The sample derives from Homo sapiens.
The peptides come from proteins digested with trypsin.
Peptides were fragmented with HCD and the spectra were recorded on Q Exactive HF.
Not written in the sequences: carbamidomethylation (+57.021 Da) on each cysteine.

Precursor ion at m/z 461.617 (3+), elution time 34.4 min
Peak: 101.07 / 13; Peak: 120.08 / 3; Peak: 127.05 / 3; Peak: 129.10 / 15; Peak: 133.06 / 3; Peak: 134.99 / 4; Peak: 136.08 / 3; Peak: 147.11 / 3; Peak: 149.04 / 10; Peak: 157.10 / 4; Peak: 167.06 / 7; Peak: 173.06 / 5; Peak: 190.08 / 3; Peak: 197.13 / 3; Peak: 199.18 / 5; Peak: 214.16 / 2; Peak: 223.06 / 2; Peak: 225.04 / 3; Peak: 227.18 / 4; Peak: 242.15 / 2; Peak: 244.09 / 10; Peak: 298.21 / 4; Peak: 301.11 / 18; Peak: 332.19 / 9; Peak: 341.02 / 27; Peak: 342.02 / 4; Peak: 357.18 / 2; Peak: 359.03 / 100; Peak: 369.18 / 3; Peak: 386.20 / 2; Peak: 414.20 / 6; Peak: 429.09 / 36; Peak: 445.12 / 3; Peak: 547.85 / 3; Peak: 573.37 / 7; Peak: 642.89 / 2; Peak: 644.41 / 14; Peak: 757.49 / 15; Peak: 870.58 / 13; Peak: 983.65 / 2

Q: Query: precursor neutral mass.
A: Neutral mass = 3 × (m/z − 1.00728) = 1381.829 Da.

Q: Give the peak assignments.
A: 147.11 (y1) | 332.19 (y3) | 573.37 (y5) | 644.41 (y6) | 757.49 (y7) | 870.58 (y8) | 157.10 (b2) | 547.85 (y10-17^2) | 129.10 (a2) | 298.21 (LLA internal) | 301.11 (GDQ internal) | 357.18 (DQI internal) | 414.20 (GDQI internal) | 101.07 (imm Q)

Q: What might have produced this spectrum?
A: VGDQILLAIKGQK
Reliability: very high

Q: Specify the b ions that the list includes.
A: b2.

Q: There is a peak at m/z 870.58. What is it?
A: m/z: 870.58 | Ion: y8 | Description: the last 8 residues (LLAIKGQK), charge 1+

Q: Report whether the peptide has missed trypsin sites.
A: Missed cleavage count: 1; located after K10.